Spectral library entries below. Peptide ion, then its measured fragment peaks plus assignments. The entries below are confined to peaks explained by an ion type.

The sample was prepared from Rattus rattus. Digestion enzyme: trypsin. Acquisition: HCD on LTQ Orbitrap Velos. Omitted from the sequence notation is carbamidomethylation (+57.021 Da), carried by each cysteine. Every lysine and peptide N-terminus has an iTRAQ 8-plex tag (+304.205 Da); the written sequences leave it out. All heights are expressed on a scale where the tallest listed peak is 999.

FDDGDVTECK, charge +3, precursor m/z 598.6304
mz=102.055, y=80, id=imm E
mz=133.043, y=93, id=imm C(cam)
mz=173.056, y=20, id=int(DG)
mz=183.113, y=43, id=int(VT-H2O)
mz=201.124, y=33, id=int(VT)
mz=203.103, y=107, id=int(TE-CO)
mz=213.087, y=30, id=int(TE-H2O)
mz=231.061, y=29, id=int(DD)
mz=231.098, y=83, id=int(TE)
mz=288.083, y=40, id=int(DDG)
mz=305.210, y=87, id=whole tag
mz=306.177, y=110, id=y2++
mz=403.109, y=40, id=int(DDGD)
mz=424.283, y=38, id=a1
mz=451.315, y=373, id=y1
mz=452.278, y=198, id=b1
mz=567.305, y=197, id=b2
mz=594.320, y=27, id=y2-NH3
mz=611.346, y=456, id=y2
mz=682.332, y=176, id=b3
mz=722.379, y=61, id=y3-H2O
mz=739.352, y=87, id=b4
mz=740.388, y=141, id=y3
mz=836.371, y=49, id=b5-H2O
mz=841.437, y=122, id=y4
mz=854.380, y=999, id=b5
mz=925.455, y=29, id=a6
mz=953.450, y=132, id=b6
mz=1036.485, y=77, id=b7-H2O
Conf.: 0.99

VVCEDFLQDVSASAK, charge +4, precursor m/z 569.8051
mz=101.071, y=49, id=imm Q
mz=102.055, y=41, id=imm E
mz=131.082, y=141, id=int(SA-CO)
mz=133.044, y=198, id=imm C(cam)
mz=159.077, y=94, id=int(SA)
mz=169.098, y=46, id=int(VS-H2O)
mz=187.108, y=89, id=int(VS)
mz=227.067, y=85, id=int(ED-H2O)
mz=235.109, y=66, id=int(DF-CO)
mz=242.151, y=79, id=int(LQ)
mz=244.094, y=163, id=int(QD)
mz=245.079, y=44, id=int(ED)
mz=260.107, y=45, id=int(VC)
mz=262.086, y=34, id=int(CE-CO)
mz=263.104, y=61, id=int(DF)
mz=290.082, y=81, id=int(CE)
mz=305.211, y=175, id=whole tag
mz=343.162, y=44, id=int(QDV)
mz=357.178, y=115, id=int(LQD)
mz=376.284, y=100, id=a1
mz=392.148, y=38, id=int(EDF)
mz=404.279, y=999, id=b1
mz=405.109, y=189, id=int(CED)
mz=451.317, y=591, id=y1
mz=475.354, y=44, id=a2
mz=503.348, y=496, id=b2
mz=504.178, y=51, id=int(VCED)
mz=522.354, y=256, id=y2
mz=552.178, y=46, id=int(CEDF)
mz=591.378, y=34, id=y3-H2O
mz=609.386, y=276, id=y3
mz=663.378, y=83, id=b3
mz=680.423, y=117, id=y4
mz=749.446, y=56, id=y5-H2O
mz=767.457, y=224, id=y5
mz=792.423, y=51, id=b4
mz=866.521, y=42, id=y6
mz=907.451, y=390, id=b5
mz=981.554, y=40, id=y7
mz=1054.518, y=198, id=b6
mz=1167.604, y=53, id=b7
Conf.: 0.99

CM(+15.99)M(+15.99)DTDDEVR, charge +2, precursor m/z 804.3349
mz=102.055, y=36, id=imm E
mz=112.087, y=41, id=imm R-NH3
mz=157.107, y=36, id=y1-H2O
mz=158.092, y=214, id=y1-NH3
mz=175.119, y=775, id=y1
mz=217.082, y=63, id=int(DT)
mz=245.077, y=124, id=int(DE)
mz=257.161, y=163, id=y2-NH3
mz=274.187, y=999, id=y2
mz=305.209, y=52, id=whole tag
mz=332.109, y=59, id=int(DTD)
mz=360.103, y=49, id=int(DDE)
mz=385.220, y=88, id=y3-H2O
mz=403.230, y=604, id=y3
mz=437.245, y=115, id=a1
mz=461.152, y=41, id=int(TDDE)
mz=465.240, y=253, id=b1
mz=501.230, y=44, id=y4-NH3
mz=518.257, y=566, id=y4
mz=548.277, y=86, id=b2-CH4SO
mz=633.284, y=209, id=y5
mz=734.331, y=425, id=y6
mz=849.358, y=103, id=y7
mz=932.397, y=78, id=y8-CH4SO
Conf.: 0.99

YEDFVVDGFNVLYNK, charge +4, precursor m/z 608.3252
mz=102.055, y=40, id=imm E
mz=136.076, y=409, id=imm Y
mz=272.125, y=71, id=int(VDG)
mz=305.212, y=131, id=whole tag
mz=319.140, y=110, id=int(GFN)
mz=320.124, y=56, id=int(DGF)
mz=391.196, y=39, id=int(LYN)
mz=418.208, y=61, id=int(GFNV)
mz=434.166, y=131, id=int(DGFN)
mz=440.277, y=56, id=a1
mz=451.314, y=342, id=y1
mz=468.274, y=217, id=b1
mz=548.333, y=50, id=y2-NH3
mz=565.357, y=356, id=y2
mz=597.318, y=123, id=b2
mz=598.312, y=39, id=b2 M+1
mz=712.342, y=999, id=b3
mz=728.423, y=482, id=y3
mz=831.415, y=91, id=a4
mz=832.430, y=83, id=a4 M+1
mz=841.507, y=252, id=y4
mz=859.412, y=614, id=b4
mz=930.484, y=36, id=a5
mz=958.480, y=291, id=b5
Conf.: 0.99

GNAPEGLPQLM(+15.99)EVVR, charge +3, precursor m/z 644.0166
mz=102.055, y=40, id=imm E
mz=158.092, y=48, id=y1-NH3
mz=175.119, y=360, id=y1
mz=198.123, y=101, id=int(PQ-CO)
mz=199.108, y=91, id=int(PE-CO)
mz=226.119, y=439, id=int(PQ)
mz=227.103, y=243, id=int(PE)
mz=257.161, y=44, id=y2-NH3
mz=274.183, y=53, id=y2
mz=284.124, y=285, id=int(PEG)
mz=305.211, y=52, id=whole tag
mz=339.203, y=108, id=int(LPQ)
mz=362.231, y=177, id=b1
mz=373.256, y=129, id=y3
mz=436.736, y=36, id=y7-H2O++
mz=448.278, y=95, id=a2
mz=476.273, y=837, id=b2
mz=502.299, y=104, id=y4
mz=519.315, y=391, id=a3
mz=547.310, y=999, id=b3
mz=585.336, y=197, id=y5-CH4SO
mz=649.337, y=48, id=y5
mz=698.419, y=356, id=y6-CH4SO
mz=745.412, y=55, id=a5
mz=762.419, y=82, id=y6
mz=773.407, y=131, id=b5
mz=802.433, y=32, id=a6
mz=813.403, y=47, id=b6-NH3
mz=826.480, y=185, id=y7-CH4SO
mz=830.428, y=310, id=b6
mz=915.518, y=85, id=a7
mz=923.530, y=705, id=y8-CH4SO
mz=943.510, y=190, id=b7
mz=987.529, y=105, id=y8
Conf.: 0.99